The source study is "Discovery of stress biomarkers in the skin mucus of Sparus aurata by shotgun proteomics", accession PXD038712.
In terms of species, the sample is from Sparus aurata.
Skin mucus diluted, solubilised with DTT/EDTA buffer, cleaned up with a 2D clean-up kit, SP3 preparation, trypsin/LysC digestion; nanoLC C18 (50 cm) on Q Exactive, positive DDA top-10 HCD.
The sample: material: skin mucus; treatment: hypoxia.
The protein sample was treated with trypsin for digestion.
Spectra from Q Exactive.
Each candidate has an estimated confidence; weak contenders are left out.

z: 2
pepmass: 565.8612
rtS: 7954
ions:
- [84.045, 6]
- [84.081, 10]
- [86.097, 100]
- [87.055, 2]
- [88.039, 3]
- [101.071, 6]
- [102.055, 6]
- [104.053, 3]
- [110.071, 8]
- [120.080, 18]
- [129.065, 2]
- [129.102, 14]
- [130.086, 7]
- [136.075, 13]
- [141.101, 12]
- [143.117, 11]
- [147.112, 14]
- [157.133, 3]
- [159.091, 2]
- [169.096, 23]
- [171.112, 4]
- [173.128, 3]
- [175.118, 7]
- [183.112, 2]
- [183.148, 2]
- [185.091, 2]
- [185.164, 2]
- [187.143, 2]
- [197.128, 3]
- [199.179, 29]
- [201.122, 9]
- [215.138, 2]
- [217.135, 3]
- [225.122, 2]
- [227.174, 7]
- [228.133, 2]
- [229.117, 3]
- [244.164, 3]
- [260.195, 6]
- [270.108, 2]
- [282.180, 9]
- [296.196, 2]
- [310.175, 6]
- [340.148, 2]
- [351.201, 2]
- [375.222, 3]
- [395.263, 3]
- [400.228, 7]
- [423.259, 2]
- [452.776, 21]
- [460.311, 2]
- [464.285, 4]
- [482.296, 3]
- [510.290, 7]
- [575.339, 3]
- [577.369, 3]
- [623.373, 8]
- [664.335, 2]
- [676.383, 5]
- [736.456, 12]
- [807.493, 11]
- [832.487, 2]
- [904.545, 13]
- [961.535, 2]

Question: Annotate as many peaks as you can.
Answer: 86.097 = immonium L/I, 199.179 = a2, 169.096 = internal-PA, 452.776 = y8++, 129.102 = y1-H2O, 147.112 = y1, 136.075 = immonium Y, 904.545 = y8, 141.101 = internal-PA-CO, 736.456 = y6, 807.493 = y7, 84.081 = immonium K-NH3, 201.122 = internal-LS, 282.180 = internal-IPA, 623.373 = y5, 130.086 = y1-NH3, 227.174 = b2, 510.290 = y4, 310.175 = y2, 482.296 = internal-PAILS, 395.263 = b4, 173.128 = internal-LS-CO, 183.112 = internal-LS-H2O, 423.259 = y3

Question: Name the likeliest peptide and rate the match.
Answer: LIPAILSLYK, secure, 99%

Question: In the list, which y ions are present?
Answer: y1, y2, y3, y4, y5, y6, y7 and y8.

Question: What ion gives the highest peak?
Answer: The ion observed at m/z 86.097 is immonium L/I. It represents the immonium ion of leucine or isoleucine.

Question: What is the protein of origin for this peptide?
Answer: Maestro heat-like repeat family member 1 (mroh1, A0A671WT89), residues 266 to 275.

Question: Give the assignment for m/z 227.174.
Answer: The m/z 227.174 peak is b2, meaning the first 2 residues (LI), charge 1+.